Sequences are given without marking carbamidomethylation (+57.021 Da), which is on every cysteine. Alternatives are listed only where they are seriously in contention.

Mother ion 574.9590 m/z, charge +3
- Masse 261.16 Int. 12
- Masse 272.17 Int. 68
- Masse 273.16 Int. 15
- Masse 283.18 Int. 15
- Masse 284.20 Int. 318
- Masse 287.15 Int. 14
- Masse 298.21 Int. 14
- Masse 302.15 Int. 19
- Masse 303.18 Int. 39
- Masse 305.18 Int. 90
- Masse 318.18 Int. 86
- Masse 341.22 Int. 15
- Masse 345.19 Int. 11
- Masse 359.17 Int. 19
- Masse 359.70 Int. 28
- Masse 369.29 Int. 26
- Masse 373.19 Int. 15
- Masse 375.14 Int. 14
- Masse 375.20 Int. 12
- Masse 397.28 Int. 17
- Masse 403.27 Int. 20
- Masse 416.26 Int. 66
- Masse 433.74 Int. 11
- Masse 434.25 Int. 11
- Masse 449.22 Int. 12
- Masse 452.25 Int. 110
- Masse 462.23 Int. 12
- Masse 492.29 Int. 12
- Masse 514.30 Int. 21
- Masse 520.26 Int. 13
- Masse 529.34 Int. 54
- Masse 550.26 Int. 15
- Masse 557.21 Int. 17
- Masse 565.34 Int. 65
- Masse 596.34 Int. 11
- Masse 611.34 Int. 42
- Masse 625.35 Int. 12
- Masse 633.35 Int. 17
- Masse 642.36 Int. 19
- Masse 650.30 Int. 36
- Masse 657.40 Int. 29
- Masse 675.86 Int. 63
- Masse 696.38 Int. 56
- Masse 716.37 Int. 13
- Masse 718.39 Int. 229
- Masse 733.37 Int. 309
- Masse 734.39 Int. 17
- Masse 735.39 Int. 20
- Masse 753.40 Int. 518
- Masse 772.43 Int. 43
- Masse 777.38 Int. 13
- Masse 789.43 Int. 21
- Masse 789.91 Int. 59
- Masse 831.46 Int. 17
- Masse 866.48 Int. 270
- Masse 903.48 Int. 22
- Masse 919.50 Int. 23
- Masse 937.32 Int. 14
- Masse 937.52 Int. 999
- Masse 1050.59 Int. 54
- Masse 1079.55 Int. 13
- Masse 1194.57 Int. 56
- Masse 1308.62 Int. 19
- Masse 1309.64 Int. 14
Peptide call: AVPFNSGFMDQLLQR [highly likely]
Chemical formula: C77H119N21O22S; Calculated mass: 1721.8559 Da; Precursor error: -0.4 ppm; Explained intensity: 8%; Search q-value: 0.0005; Neutral mass: 1721.855 Da; Order not fixed by the main ion series: A1-F4, S6-F8, Q14-R15
Assigned peaks:
303.18  y2
416.26  y3
529.34  y4
657.40  y5
772.43  y6
903.48  y7
1194.57  y10
1308.62  y11
Probable co-eluting peptide: VIALGMLFTGK, charge 2, m/z 575.34; its peaks: b3 284.20, y3 305.18, b4 397.28, y4 452.25, y5 565.34, y6 696.38, y7 753.40, y8 866.48, y9 937.52

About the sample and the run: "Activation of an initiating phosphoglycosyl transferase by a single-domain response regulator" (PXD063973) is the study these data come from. Organism of origin: Myxococcus xanthus DK 1622. The sample: strain: DK1622 background; material: cells. Proteolytic enzyme: trypsin. Measured on Orbitrap Exploris 480 (HCD).